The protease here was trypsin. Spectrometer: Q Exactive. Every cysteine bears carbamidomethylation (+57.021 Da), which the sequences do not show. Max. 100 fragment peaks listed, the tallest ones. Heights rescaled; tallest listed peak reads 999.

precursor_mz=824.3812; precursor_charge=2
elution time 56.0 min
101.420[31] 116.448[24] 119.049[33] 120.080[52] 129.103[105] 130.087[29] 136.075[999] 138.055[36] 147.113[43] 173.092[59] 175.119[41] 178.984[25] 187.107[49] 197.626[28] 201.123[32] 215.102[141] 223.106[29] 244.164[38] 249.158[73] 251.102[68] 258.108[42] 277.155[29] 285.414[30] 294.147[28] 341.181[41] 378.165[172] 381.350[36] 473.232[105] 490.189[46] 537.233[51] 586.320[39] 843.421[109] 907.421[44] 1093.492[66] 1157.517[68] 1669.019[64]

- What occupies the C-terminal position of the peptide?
  It is lysine (K).

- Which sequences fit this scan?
  VDYLSYGEAIDQM[Oxidation]K
Confidence: very high, 99%
Alternative assignments: nothing close

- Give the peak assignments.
  129.103 [y1-H2O], 130.087 [y1-NH3], 136.075 [imm. Y], 147.113 [y1], 187.107 [a2], 201.123 [internal-LS], 215.102 [b2], 223.106 [internal-SY-CO], 249.158 [internal-YL-CO], 251.102 [internal-SY], 258.108 [internal-GEA], 277.155 [internal-YL], 294.147 [y2], 378.165 [b3], 473.232 [y4-CH4SO], 537.233 [y4], 586.320 [y5-CH4SO], 843.421 [y8-CH4SO], 907.421 [y8], 1157.517 [y10]

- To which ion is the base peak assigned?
  Identity of m/z 136.075: imm. Y - the immonium ion of tyrosine.